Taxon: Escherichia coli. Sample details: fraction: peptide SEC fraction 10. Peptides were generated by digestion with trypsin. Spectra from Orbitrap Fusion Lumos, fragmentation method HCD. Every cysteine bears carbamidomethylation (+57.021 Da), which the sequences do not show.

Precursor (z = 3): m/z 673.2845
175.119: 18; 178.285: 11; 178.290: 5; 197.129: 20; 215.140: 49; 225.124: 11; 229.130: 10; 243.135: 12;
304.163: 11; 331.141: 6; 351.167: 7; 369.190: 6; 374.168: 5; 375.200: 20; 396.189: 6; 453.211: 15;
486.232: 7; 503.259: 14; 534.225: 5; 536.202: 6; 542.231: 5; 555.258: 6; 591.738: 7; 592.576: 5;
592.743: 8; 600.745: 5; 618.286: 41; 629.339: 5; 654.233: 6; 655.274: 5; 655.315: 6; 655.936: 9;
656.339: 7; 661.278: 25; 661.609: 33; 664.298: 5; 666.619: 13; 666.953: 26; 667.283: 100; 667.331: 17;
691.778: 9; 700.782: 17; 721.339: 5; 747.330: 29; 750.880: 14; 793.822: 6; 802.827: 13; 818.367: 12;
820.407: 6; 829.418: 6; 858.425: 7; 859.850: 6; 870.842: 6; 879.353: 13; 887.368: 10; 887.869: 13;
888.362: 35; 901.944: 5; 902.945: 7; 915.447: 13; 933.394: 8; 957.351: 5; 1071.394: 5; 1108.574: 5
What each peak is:
175.119,y_1 +R
304.163,y_2 +E
375.200,y_3 +A
503.259,y_4 +Q
747.330,y_6 +ED
374.168,y_6++
818.367,y_7 +A
957.351,y_8 +D[+23.9581]
1071.394,y_9 +N
536.202,y_9++
592.743,y_10++ +L
700.782,y_12++ +SE
802.827,y_14++ +GF
859.850,y_15++ +N
888.362,y_16++ +G
592.576,y_16+++
243.135,b_2 +EI
618.286,b_6
486.232,y_4-NH3
691.778,y_12-H2O++
793.822,y_14-H2O++
879.353,y_16-H2O++
225.124,b_2-H2O
396.189,b_4-H2O
453.211,b_5-H2O
215.140,a_2
667.283,precursor-H2O+++
Sequence: EIGNGFSELNDAEDQAER plus an aluminium ion in place of three protons (+23.958 Da), site not determined, probability 0.90
Source protein: Lysine--tRNA ligase, heat inducible (lysU, P0A8N6)
Organism: Escherichia coli
Neutral mass: 2016.832 Da